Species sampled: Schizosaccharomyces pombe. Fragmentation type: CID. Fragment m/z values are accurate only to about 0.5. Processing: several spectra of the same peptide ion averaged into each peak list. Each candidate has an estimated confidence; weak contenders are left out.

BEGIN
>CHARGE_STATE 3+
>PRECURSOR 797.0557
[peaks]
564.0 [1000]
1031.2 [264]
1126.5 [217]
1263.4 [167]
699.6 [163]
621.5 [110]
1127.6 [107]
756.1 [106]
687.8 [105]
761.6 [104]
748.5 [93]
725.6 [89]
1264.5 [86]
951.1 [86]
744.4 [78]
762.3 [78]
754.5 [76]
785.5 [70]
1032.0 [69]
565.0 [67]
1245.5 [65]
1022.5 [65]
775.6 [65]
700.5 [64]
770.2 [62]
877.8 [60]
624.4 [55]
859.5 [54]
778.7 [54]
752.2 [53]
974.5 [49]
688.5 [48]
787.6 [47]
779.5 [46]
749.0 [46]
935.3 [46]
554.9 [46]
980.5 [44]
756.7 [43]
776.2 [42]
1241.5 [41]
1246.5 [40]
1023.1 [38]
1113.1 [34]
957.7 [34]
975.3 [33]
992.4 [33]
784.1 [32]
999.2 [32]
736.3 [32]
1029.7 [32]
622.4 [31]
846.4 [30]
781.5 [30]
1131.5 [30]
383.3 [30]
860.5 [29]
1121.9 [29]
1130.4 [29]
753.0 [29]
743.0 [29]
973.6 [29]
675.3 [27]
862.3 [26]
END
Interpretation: AGSIC[+57.0215]M[+15.9949]NEIGVDPGIDHLYAIK
Assignment confidence: high
Modified residues: carbamidomethylation on C5 and oxidation on M6 | Calculated mass: 2388.1454 Da
Peak assignments:
m/z 564.0: y(10)^2
m/z 621.5: y(11)^2
m/z 687.8: y(18)^3
m/z 699.6: y(13)^2
m/z 725.6: y(19)^3
m/z 744.4: y(6)
m/z 756.1: y(14)^2
m/z 859.5: y(7)
m/z 860.5: y(7) 13C
m/z 951.1: y(17)^2
m/z 992.4: b(9)
m/z 1031.2: y(18)^2 or b(10)-H2O
m/z 1126.5: y(10)
m/z 1127.6: y(10) 13C
m/z 1241.5: y(11)
m/z 1263.4: b(12)
m/z 1264.5: b(12) 13C